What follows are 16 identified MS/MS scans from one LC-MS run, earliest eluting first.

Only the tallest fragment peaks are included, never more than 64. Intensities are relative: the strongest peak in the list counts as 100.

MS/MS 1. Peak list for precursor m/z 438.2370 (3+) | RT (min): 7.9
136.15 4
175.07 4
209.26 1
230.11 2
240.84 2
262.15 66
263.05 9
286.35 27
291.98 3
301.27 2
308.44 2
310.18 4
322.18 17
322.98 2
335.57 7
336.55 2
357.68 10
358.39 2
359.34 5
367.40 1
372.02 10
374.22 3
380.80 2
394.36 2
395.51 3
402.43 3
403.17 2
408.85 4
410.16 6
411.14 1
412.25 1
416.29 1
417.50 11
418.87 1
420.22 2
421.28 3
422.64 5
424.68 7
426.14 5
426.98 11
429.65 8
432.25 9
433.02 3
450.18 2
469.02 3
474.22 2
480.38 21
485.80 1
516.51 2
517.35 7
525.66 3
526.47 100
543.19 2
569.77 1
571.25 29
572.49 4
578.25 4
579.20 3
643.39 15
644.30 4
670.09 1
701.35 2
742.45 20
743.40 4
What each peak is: 175.07 -> y1 +R, 262.15 -> y2 +S, 571.25 -> y5 +HGD, 286.35 -> y5++, 335.57 -> y6++ +V, 417.50 -> y7++ +Y, 480.38 -> b2 +[TMT6plex]-LH, 643.39 -> b3 +Y, 322.18 -> b3++, 742.45 -> b4 +V, 372.02 -> b4++, 526.47 -> b7++ +HGD, 432.25 -> precursor-H2O+++, 136.15 -> immonium Y, 644.30 -> b3 isotope, 743.40 -> b4 isotope
Peptide: [TMT6plex]-LHYVHGDSR - near certain, 99%

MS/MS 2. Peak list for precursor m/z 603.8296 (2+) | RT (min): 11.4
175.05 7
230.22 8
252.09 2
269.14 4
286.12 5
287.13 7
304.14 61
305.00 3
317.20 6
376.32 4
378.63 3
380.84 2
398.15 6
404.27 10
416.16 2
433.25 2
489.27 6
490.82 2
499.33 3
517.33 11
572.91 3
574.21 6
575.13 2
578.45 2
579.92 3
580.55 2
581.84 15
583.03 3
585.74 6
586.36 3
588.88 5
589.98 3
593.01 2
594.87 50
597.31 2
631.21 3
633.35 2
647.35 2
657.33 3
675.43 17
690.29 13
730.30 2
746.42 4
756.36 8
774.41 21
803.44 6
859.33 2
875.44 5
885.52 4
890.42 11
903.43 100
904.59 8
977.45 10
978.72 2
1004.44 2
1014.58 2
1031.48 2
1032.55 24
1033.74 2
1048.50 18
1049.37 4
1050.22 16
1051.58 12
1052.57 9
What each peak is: 175.05 -> y1 +R, 304.14 -> y2 +E, 433.25 -> y3 +E, 690.29 -> y6 +GTV, 803.44 -> y7 +I, 890.42 -> y8 +S, 317.20 -> b1 +[TMT6plex]-S, 404.27 -> b2 +S, 517.33 -> b3 +I, 574.21 -> b4 +G, 675.43 -> b5 +T, 774.41 -> b6 +V, 903.43 -> b7 +E, 1032.55 -> b8 +E, 286.12 -> y2-H2O, 287.13 -> y2-NH3, 416.16 -> y3-NH3, 499.33 -> b3-H2O, 657.33 -> b5-H2O, 756.36 -> b6-H2O, 885.52 -> b7-H2O, 1014.58 -> b8-H2O, 376.32 -> a2, 489.27 -> a3, 647.35 -> a5, 746.42 -> a6, 875.44 -> a7, 594.87 -> precursor-H2O++, 575.13 -> b4 isotope, 904.59 -> b7 isotope, 1033.74 -> b8 isotope
Peptide: [TMT6plex]-SSIGTVEER - near certain, 99%

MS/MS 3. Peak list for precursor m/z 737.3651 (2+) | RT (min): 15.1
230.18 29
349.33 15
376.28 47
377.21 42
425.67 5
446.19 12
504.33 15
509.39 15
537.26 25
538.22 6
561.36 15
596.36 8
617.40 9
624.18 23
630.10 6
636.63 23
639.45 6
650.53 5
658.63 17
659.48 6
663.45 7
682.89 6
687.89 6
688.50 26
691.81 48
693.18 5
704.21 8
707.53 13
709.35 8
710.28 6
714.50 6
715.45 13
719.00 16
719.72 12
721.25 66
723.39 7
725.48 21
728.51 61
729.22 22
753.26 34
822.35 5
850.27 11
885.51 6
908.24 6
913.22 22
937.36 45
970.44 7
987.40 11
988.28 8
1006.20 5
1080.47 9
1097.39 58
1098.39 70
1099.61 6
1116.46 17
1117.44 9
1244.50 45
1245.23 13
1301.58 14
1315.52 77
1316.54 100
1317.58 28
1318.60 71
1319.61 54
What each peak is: 376.28 -> y1 +K[TMT6plex], 504.33 -> y2 +Q, 561.36 -> y3 +G, 721.25 -> y4 +C[Carbamidomethyl], 850.27 -> y5 +E, 425.67 -> y5++, 937.36 -> y6 +S, 1097.39 -> y7 +C[Carbamidomethyl], 537.26 -> b2 +[TMT6plex]-FC[Carbamidomethyl], 624.18 -> b3 +S, 753.26 -> b4 +E, 913.22 -> b5 +C[Carbamidomethyl], 970.44 -> b6 +G, 1098.39 -> b7 +Q, 704.21 -> y4-NH3, 596.36 -> a3, 1080.47 -> y7-NH3 or b7-H2O, 728.51 -> precursor-H2O++, 729.22 -> precursor-NH3++, 538.22 -> b2 isotope
Peptide: [TMT6plex]-FC[Carbamidomethyl]SEC[Carbamidomethyl]GQK[TMT6plex] - near certain, 99%

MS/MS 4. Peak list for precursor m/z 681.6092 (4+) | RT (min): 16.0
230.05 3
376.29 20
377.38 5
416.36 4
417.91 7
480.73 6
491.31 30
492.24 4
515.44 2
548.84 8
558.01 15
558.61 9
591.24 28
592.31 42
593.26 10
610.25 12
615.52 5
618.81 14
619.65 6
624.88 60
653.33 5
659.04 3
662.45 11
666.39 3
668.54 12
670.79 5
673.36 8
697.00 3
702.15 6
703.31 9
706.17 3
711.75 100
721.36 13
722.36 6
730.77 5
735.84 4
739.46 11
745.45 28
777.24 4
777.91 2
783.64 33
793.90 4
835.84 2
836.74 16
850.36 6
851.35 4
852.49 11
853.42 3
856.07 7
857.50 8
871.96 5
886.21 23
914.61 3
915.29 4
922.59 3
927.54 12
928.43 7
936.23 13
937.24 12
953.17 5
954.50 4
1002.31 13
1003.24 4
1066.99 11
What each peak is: 376.29 -> y1 +K[TMT6plex], 491.31 -> y2 +D, 592.31 -> y3 +T, 721.36 -> y4 +E, 852.49 -> y5 +M, 416.36 -> b3++ +[TMT6plex]-DK[TMT6plex]E, 836.74 -> b10++, 558.01 -> b10+++, 886.21 -> b11++ +V, 624.88 -> b12+++ +T, 1002.31 -> b13++ +M, 668.54 -> b13+++, 1066.99 -> b14++ +E, 711.75 -> b14+++, 783.64 -> b16+++ +TD, 703.31 -> y4-H2O, 927.54 -> b12-H2O++, 591.24 -> y8++ or b11+++, 377.38 -> y1 isotope, 492.24 -> y2 isotope, 593.26 -> y3 isotope, 722.36 -> y4 isotope, 853.42 -> y5 isotope
Peptide: [TMT6plex]-DK[TMT6plex]EEQRPSNEVTMETDK[TMT6plex] - near certain, 99%

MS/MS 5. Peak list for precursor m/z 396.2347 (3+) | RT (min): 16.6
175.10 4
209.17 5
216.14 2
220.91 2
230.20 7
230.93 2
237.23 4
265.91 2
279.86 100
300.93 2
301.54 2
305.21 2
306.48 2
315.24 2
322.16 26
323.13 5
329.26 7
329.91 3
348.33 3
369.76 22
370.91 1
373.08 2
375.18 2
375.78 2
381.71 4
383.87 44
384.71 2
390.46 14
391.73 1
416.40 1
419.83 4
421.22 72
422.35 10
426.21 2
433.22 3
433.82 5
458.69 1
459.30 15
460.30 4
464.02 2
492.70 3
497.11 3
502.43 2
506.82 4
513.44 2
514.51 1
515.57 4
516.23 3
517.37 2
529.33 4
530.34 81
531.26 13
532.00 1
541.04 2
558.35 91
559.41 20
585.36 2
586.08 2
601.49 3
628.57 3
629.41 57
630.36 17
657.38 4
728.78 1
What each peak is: 175.10 -> y1 +R, 322.16 -> y2 +F, 421.22 -> y3 +V, 558.35 -> y4 +H, 279.86 -> y4++, 657.38 -> y5 +V, 329.26 -> y5++, 459.30 -> b2 +[TMT6plex]-TQ, 530.34 -> b3 +A, 629.41 -> b4 +V, 383.87 -> b5++ +H, 506.82 -> b7++ +VF, 390.46 -> precursor-H2O+++, 422.35 -> y3 isotope, 460.30 -> b2 isotope, 531.26 -> b3 isotope, 559.41 -> y4 isotope, 630.36 -> b4 isotope
Peptide: [TMT6plex]-TQAVHVFR - near certain, 99%

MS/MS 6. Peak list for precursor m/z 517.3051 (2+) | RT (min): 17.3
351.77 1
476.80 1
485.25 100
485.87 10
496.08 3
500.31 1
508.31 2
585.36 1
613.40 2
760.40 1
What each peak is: 500.31 -> b3 +[TMT6plex]-GNV, 613.40 -> b4 +I, 760.40 -> b5 +M[Oxidation], 508.31 -> precursor-H2O++
Peptide: [TMT6plex]-GNVIM[Oxidation]VR - very likely, 90%

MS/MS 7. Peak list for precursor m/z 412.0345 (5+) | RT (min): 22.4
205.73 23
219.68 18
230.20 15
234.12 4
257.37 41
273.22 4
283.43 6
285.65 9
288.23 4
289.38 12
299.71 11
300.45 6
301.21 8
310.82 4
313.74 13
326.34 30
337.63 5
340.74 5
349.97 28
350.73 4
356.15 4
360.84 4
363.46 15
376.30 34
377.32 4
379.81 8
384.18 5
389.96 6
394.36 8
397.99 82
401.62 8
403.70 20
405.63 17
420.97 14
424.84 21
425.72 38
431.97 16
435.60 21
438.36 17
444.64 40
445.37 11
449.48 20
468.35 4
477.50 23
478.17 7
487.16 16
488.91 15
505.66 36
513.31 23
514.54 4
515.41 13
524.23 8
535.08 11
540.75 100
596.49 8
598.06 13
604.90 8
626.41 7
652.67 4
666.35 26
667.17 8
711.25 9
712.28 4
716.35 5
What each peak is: 376.30 -> y1 +K[TMT6plex], 513.31 -> y2 +H, 257.37 -> y2++, 626.41 -> y3 +L, 313.74 -> y3++, 363.46 -> y4++ +V, 431.97 -> y5++ +H, 505.66 -> y6++ +F, 540.75 -> y7++ +A, 604.90 -> y8++ +Q, 301.21 -> b1 +[TMT6plex]-A, 438.36 -> b2 +H, 219.68 -> b2++, 299.71 -> b3++ +C[Carbamidomethyl], 711.25 -> b4 +L, 424.84 -> b5++ +H, 488.91 -> b6++ +Q, 524.23 -> b7++ +A, 598.06 -> b8++ +F, 666.35 -> b9++ +H, 444.64 -> b9+++, 273.22 -> a1, 515.41 -> b7-H2O++ or b11+++, 377.32 -> y1 isotope, 712.28 -> b4 isotope
Peptide: [TMT6plex]-AHC[Carbamidomethyl]LHQAFHVLHK[TMT6plex] - near certain, 99%

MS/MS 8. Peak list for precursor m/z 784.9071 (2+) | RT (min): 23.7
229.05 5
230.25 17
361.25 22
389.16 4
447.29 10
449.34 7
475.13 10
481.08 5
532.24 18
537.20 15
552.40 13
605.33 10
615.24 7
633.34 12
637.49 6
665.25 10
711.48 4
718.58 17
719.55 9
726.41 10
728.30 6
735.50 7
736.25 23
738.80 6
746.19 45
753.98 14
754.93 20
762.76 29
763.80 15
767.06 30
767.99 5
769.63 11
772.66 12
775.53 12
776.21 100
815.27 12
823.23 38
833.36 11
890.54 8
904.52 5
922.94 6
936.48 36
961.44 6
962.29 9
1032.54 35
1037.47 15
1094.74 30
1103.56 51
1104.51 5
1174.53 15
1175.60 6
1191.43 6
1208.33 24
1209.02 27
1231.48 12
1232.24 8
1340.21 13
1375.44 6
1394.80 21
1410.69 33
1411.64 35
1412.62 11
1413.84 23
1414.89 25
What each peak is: 537.20 -> y5, 665.25 -> y7 +GA, 736.25 -> y8 +A, 823.23 -> y9 +S, 936.48 -> y10 +L, 1037.47 -> y11 +T, 1094.74 -> y12 +G, 1208.33 -> y13 +N, 361.25 -> b1 +[TMT6plex]-M, 475.13 -> b2 +N, 532.24 -> b3 +G, 633.34 -> b4 +T, 746.19 -> b5 +L, 833.36 -> b6 +S, 904.52 -> b7 +A, 961.44 -> b8 +G, 1032.54 -> b9 +A, 1103.56 -> b10 +A, 1174.53 -> b11 +A, 1231.48 -> b12 +G, 1394.80 -> b13 +Y, 449.34 -> y4-NH3, 1191.43 -> y13-NH3, 615.24 -> b4-H2O, 728.30 -> b5-H2O, 815.27 -> b6-H2O, 447.29 -> a2, 605.33 -> a4, 776.21 -> precursor-H2O++, 1104.51 -> b10 isotope, 1175.60 -> b11 isotope
Peptide: [TMT6plex]-MNGTLSAGAAAGYR - near certain, 99%

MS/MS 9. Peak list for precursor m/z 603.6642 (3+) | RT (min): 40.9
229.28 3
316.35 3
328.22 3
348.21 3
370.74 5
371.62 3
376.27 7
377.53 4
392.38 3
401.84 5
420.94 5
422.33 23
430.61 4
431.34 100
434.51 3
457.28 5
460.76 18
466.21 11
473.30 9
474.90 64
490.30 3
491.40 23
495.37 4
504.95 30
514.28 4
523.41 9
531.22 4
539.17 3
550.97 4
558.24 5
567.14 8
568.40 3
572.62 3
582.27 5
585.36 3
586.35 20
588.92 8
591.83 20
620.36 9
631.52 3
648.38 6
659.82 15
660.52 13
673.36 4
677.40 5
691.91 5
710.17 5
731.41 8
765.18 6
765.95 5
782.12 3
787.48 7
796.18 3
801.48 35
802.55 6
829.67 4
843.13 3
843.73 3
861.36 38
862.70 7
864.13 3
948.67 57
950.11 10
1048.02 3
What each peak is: 376.27 -> y1 +K[TMT6plex], 491.40 -> y2 +D, 620.36 -> y3 +E, 677.40 -> y4 +G, 861.36 -> y6 +PS, 431.34 -> y6++, 504.95 -> y7++ +F, 473.30 -> b3 +[TMT6plex]-VGS, 586.35 -> b4 +L, 673.36 -> b5 +S, 801.48 -> b6 +Q, 948.67 -> b7 +F, 474.90 -> b7++, 523.41 -> b8++ +P, 422.33 -> y6-H2O++, 568.40 -> b4-H2O, 659.82 -> b11++ or y10-H2O++, 802.55 -> b6 isotope
Peptide: [TMT6plex]-VGSLSQFPSGEDK[TMT6plex] - near certain, 99%

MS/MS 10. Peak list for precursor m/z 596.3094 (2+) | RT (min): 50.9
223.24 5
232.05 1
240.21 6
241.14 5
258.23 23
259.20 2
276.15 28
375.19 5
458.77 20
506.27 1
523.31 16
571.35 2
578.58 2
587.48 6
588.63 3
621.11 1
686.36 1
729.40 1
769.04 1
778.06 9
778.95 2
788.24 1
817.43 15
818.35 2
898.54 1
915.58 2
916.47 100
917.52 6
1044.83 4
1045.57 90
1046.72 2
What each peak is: 276.15 -> y2 +EQ, 375.19 -> y3 +V, 571.35 -> b3 +[TMT6plex]-IID, 686.36 -> b4 +D, 817.43 -> b5 +M, 916.47 -> b6 +V, 1045.57 -> b7 +E, 258.23 -> y2-H2O, 898.54 -> b6-H2O, 587.48 -> precursor-H2O++, 818.35 -> b5 isotope, 917.52 -> b6 isotope, 1046.72 -> b7 isotope
Peptide: [TMT6plex]-IIDDMVEQ - near certain, 99%

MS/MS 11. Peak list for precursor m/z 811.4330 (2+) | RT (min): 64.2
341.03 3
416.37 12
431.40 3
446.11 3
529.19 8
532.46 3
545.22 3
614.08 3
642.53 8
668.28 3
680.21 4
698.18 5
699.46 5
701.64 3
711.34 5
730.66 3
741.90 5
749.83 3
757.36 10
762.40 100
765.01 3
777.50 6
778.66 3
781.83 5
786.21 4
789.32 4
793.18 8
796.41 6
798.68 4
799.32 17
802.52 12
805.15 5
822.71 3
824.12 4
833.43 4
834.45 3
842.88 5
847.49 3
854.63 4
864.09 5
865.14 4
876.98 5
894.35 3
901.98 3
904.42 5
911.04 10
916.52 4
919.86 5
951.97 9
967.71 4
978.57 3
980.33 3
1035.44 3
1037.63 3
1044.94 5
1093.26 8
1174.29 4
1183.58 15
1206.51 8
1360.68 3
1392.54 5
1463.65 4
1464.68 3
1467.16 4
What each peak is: 980.33 -> y9, 1206.51 -> y11 +IL, 416.37 -> b1 +[TMT6plex]-W, 529.19 -> b2 +I, 642.53 -> b3 +L, 699.46 -> b4 +G, 1360.68 -> b10, 802.52 -> precursor-H2O++
Peptide: [TMT6plex]-WILGVC[Carbamidomethyl]SESVSR - near certain, 99%

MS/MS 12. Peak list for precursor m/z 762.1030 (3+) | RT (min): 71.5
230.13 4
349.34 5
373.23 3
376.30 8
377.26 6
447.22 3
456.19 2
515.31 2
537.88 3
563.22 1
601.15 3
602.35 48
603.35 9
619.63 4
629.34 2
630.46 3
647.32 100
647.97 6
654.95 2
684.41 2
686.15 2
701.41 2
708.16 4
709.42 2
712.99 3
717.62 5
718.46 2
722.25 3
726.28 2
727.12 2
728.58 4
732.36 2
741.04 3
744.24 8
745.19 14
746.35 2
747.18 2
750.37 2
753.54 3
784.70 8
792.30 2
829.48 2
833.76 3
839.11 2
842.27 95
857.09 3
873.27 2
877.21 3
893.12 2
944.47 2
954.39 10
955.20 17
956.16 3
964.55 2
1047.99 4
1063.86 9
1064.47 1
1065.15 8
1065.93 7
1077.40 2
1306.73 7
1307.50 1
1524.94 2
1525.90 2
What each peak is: 376.30 -> y1 +K[TMT6plex], 602.35 -> y3 +PE, 537.88 -> y5++ +K[TMT6plex]D, 619.63 -> y6++ +Y, 728.58 -> y8++ +FA, 954.39 -> y12++, 701.41 -> b4, 829.48 -> b5 +Q, 784.70 -> b9++, 842.27 -> b10++ +D, 955.20 -> b12++ +PE, 349.34 -> a1, 603.35 -> y3 isotope
Peptide: [TMT6plex]-FPNLQFAYK[TMT6plex]DPEK[TMT6plex] - near certain, 99%

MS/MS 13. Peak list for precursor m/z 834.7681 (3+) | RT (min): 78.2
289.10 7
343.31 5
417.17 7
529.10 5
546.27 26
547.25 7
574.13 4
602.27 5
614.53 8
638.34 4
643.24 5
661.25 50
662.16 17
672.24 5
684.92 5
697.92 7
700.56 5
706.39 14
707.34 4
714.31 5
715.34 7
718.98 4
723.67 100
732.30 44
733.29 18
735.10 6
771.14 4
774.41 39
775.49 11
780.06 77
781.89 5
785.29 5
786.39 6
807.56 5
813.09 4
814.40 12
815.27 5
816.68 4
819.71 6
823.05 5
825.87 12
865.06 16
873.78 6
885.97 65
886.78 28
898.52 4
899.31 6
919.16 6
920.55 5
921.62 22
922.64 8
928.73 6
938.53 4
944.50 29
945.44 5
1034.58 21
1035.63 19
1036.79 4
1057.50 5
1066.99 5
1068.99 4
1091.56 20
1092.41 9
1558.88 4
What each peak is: 289.10 -> y2 +NR, 417.17 -> y3 +Q, 546.27 -> y4 +E, 661.25 -> y5 +D, 732.30 -> y6 +A, 944.50 -> y8 +LV, 1057.50 -> y9 +I, 706.39 -> y12++ +PQE, 735.10 -> y13++ +G, 816.68 -> y14++ +Y, 865.06 -> y15++ +P, 343.31 -> b1 +[TMT6plex]-I, 614.53 -> b4 +TGL, 774.41 -> b5 +C[Carbamidomethyl], 1034.58 -> b7 +PY, 1091.56 -> b8 +G, 723.67 -> b11++ +PQE, 1558.88 -> b12 +I, 780.06 -> b12++, 885.97 -> b14++ +LV, 921.62 -> b15++ +A, 643.24 -> y5-H2O, 715.34 -> y6-NH3, 814.40 -> y7-NH3, 547.25 -> y4 isotope, 662.16 -> y5 isotope, 733.29 -> y6 isotope, 775.49 -> b5 isotope, 815.27 -> y7-NH3 isotope, 945.44 -> y8 isotope, 1092.41 -> b8 isotope
Peptide: [TMT6plex]-ITGLC[Carbamidomethyl]PYGPQEILVADEQNR - near certain, 99%

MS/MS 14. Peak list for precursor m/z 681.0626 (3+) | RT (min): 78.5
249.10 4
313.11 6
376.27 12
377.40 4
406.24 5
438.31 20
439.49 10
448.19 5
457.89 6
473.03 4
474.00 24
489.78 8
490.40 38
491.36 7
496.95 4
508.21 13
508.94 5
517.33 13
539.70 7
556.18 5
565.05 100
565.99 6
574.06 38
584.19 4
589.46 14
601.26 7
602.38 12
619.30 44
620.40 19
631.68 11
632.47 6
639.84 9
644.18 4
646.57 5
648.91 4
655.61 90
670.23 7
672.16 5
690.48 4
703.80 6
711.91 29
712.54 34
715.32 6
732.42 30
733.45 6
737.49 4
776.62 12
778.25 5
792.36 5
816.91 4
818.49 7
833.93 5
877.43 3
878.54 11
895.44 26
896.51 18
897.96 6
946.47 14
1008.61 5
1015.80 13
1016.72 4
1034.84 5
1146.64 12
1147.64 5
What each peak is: 376.27 -> y1 +K[TMT6plex], 619.30 -> y3 +EN, 732.42 -> y4 +I, 895.44 -> y5 +Y, 448.19 -> y5++, 1008.61 -> y6 +I, 589.46 -> b3 +[TMT6plex]-FLV, 690.48 -> b4 +T, 818.49 -> b5 +Q, 438.31 -> b6++ +G, 946.47 -> b7 +A, 474.00 -> b7++, 517.33 -> b8++ +S, 1146.64 -> b9 +I, 574.06 -> b9++, 655.61 -> b10++ +Y, 711.91 -> b11++ +I, 601.26 -> y3-H2O, 602.38 -> y3-NH3, 877.43 -> y5-H2O, 878.54 -> y5-NH3, 508.21 -> b8-H2O++, 565.05 -> b9-H2O++, 490.40 -> b2 or y2, 776.62 -> y12++ or b12++, 377.40 -> y1 isotope, 620.40 -> y3 isotope, 733.45 -> y4 isotope, 896.51 -> y5 isotope, 1147.64 -> b9 isotope
Peptide: [TMT6plex]-FLVTQGASIYIENK[TMT6plex] - near certain, 99%

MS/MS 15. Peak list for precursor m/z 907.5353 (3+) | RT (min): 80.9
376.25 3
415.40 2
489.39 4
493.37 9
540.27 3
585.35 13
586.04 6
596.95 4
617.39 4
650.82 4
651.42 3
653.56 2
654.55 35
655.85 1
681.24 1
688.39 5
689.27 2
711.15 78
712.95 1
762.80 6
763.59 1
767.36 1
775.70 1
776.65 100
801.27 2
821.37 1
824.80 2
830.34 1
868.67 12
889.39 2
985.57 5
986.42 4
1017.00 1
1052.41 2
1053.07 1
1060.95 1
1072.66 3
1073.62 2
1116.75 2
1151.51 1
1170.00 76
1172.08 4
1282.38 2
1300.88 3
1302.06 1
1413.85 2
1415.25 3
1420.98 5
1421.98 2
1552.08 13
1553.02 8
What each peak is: 376.25 -> y1 +K[TMT6plex], 489.39 -> y2 +L, 617.39 -> y3 +Q, 688.39 -> y4 +A, 985.57 -> y7 +PSL, 493.37 -> y7++, 1072.66 -> y8 +S, 1170.00 -> y9 +P, 585.35 -> y9++, 1300.88 -> y10 +M, 650.82 -> y10++, 1413.85 -> y11 +L, 415.40 -> b3++ +[TMT6plex]-K[TMT6plex]LE, 540.27 -> b5++ +SY, 596.95 -> b6++ +L, 654.55 -> b7++ +D, 1420.98 -> b8 +L, 711.15 -> b8++, 1552.08 -> b9 +M, 776.65 -> b9++, 868.67 -> b11++ +PS, 689.27 -> y4 isotope, 986.42 -> y7 isotope, 1073.62 -> y8 isotope, 1302.06 -> y10 isotope, 1421.98 -> b8 isotope, 1553.02 -> b9 isotope
Peptide: [TMT6plex]-K[TMT6plex]LESYLDLMPSPSLAQLK[TMT6plex] - near certain, 99%

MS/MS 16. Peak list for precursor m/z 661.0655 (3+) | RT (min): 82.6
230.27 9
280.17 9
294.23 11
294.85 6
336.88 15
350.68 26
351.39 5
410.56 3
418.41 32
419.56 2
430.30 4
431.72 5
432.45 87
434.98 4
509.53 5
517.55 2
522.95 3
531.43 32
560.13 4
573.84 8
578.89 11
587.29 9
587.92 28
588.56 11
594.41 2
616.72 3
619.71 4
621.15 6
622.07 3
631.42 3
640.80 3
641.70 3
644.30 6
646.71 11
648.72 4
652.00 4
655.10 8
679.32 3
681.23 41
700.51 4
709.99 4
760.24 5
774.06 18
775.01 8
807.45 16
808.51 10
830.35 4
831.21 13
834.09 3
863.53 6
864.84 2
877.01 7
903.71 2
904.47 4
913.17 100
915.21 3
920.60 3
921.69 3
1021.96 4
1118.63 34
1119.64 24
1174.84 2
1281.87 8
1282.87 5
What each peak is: 807.45 -> y5, 920.60 -> y6 +I, 1118.63 -> y8 +PT, 560.13 -> y8++, 1281.87 -> y9 +Y, 587.29 -> b1 +[TMT6plex]-K[TMT6plex], 294.23 -> b1++, 700.51 -> b2 +I, 350.68 -> b2++, 863.53 -> b3 +Y, 432.45 -> b3++, 531.43 -> b5++ +PT, 1174.84 -> b6 +I, 587.92 -> b6++, 681.23 -> b7++ +W, 774.06 -> b8++ +W, 578.89 -> b6-H2O++, 808.51 -> y5 isotope, 1119.64 -> y8 isotope, 1282.87 -> y9 isotope
Peptide: [TMT6plex]-K[TMT6plex]IYPTIWWLFR - near certain, 99%

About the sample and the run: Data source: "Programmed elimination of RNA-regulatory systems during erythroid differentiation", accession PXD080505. The study covers Homo sapiens and Mus musculus. Recorded for this sample: material: sorted blood reticulocytes; method: TMT multiplexed, SPS-MS3 with FAIMS; fraction: BPRP fraction 07. Cleavage enzyme: trypsin. Fragmented using CID. MS2 resolution: low (0.5 m/z tolerance).